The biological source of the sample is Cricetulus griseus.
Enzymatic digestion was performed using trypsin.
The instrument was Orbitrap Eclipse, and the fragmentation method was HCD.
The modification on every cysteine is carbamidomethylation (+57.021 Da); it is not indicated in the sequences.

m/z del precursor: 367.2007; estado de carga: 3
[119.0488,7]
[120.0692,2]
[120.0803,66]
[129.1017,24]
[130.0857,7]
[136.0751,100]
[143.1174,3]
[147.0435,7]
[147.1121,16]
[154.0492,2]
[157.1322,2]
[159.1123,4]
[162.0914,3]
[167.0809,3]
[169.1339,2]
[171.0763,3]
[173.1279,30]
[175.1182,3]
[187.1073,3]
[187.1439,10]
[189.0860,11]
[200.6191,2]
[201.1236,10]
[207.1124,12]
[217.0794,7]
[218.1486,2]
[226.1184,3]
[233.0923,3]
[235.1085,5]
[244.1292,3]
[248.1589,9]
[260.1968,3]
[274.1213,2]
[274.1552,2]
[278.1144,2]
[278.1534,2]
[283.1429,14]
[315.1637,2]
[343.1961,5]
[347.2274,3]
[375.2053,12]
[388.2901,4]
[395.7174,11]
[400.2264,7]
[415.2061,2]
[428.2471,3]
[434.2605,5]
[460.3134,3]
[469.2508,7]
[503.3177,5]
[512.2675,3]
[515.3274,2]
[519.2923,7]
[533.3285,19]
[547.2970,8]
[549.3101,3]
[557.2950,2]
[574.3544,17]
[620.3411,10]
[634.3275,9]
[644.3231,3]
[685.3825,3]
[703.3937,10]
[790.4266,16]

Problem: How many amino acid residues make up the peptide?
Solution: Its length is 9 residues.

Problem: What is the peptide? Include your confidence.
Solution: NYRISGVYK (confidence 0.95)

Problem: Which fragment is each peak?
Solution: y1-H2O (129.10), y1-NH3 (130.09), immonium Y (136.08), y1 (147.11), int(SGV-H2O) (226.12), int(SGV) (244.13), b4(2+) (274.16), b2 (278.11), b7(2+) (395.72), b4 (547.30), b5 (634.33), b7 (790.43)

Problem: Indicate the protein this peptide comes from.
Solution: Angiopoietin-related protein 7 (Angptl7, A0A061IK82), residues 131 to 139 (other genes whose proteins hold it: 2).

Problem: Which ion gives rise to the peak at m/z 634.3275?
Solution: m/z 634.3275: b5, the first 5 residues (NYRIS), charge 1+.

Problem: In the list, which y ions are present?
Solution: y1.

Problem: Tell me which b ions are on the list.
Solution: b2, b4, b5 and b7.